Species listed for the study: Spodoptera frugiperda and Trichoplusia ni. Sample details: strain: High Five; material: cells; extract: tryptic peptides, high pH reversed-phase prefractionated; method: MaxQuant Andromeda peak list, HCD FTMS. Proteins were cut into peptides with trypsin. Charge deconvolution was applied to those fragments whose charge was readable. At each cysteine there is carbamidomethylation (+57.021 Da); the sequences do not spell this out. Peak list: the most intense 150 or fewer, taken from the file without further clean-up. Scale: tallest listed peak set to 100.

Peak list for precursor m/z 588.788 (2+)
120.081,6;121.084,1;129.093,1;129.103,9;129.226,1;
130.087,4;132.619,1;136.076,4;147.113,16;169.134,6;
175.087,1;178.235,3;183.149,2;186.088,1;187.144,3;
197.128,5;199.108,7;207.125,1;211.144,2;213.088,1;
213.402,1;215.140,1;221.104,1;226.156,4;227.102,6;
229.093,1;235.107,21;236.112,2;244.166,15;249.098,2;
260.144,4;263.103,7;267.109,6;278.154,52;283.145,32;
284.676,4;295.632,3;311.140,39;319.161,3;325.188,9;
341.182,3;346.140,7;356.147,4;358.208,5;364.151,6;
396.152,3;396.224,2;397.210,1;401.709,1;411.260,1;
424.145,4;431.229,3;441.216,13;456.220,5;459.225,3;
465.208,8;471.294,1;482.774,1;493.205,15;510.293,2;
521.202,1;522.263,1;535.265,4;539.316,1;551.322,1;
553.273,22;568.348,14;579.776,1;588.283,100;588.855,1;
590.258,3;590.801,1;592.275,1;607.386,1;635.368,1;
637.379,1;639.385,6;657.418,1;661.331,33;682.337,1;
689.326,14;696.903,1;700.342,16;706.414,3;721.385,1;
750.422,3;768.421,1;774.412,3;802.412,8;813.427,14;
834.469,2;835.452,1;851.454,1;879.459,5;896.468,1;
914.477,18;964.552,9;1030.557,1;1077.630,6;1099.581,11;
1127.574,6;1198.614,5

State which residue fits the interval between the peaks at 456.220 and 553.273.
The two peaks differ by 97.053; this matches proline (P), residue mass 97.053.

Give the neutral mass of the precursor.
The value is 1175.561 Da, the product of (m/z − 1.00728) and 2.

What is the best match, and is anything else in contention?
DFTLFPHGDK
Posterior probability: 99%

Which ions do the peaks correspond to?
120.081 imm(F), 121.084 imm(F) 13C, 129.103 y1-H2O, 130.087 y1-NH3, 147.113 y1, 235.107 a2, 236.112 a2 13C, 263.103 b2, 319.161 y3, 346.140 b3-H2O, 364.151 b3, 456.220 y4, 459.225 b4-H2O, 535.265 y5-H2O, 553.273 y5, 682.337 y6-H2O, 700.342 y6, 813.427 y7, 896.468 y8-H2O, 914.477 y8

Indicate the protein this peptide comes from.
Multidrug resistance-associated protein 4-like (LOC113493562, A0A7E5VGG8, Trichoplusia ni), residues 585 to 594.